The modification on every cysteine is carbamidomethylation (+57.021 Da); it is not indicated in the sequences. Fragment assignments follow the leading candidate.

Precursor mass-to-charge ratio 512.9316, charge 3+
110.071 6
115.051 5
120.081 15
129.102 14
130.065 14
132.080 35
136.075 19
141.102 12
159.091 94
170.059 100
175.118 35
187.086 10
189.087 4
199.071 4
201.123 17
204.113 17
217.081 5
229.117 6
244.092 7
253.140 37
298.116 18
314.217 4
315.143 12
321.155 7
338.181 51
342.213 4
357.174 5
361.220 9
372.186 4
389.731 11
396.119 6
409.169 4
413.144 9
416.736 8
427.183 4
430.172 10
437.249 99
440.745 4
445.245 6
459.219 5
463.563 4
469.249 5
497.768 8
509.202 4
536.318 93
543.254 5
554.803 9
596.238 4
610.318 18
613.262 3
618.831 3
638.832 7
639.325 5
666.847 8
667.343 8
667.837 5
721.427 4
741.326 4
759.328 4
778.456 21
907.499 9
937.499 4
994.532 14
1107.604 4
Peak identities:
175.118  y1 +R
338.181  y2 +Y
437.249  y3 +V
536.318  y4 +V
778.456  y5 +K[GG]
389.731  y5^2
907.499  y6 +E
994.532  y7 +S
497.768  y7^2
1107.604  y8 +L
315.143  b2 +WQ
430.172  b3 +D
543.254  b4 +L
759.328  b6 +SE
321.155  y2-NH3
445.245  y6-H2O^2
666.847  y10-H2O^2
667.343  y10-NH3^2
298.116  b2-NH3
413.144  b3-NH3
613.262  b5-NH3
189.087  int SE-CO
199.071  int SE-H2O
201.123  int LS
217.081  int SE
229.117  int DL
244.092  int QD
314.217  int K[GG]V-CO
342.213  int K[GG]V
357.174  int QDL
372.186  int EK[GG]
459.219  int SEK[GG]
136.075  Imm-Y
159.091  Imm-W
First choice: WQDLSEK[GG]VVYR 99%
Calculated mass: 1535.7732 Da; Explained intensity: 62%; Cleavages seen: 9 of 10; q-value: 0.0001; Measured neutral mass: 1535.773 Da; Residues whose order the peaks leave open: W1-Q2

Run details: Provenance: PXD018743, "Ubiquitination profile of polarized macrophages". The sample under study is from Mus musculus. Urea lysis, DTT reduction, iodoacetamide alkylation, trypsin digestion, C18 desalting, K-ε-GG antibody enrichment (PTMScan); nanoLC on 30 cm C18 column, Q Exactive Plus data-dependent top 10, positive mode. Experimental condition: material: macrophages; treatment: vehicle (PBS); extract: K-ε-GG ubiquitin remnant peptide enrichment. For digestion, trypsin was used. Note that fragmentation was by HCD.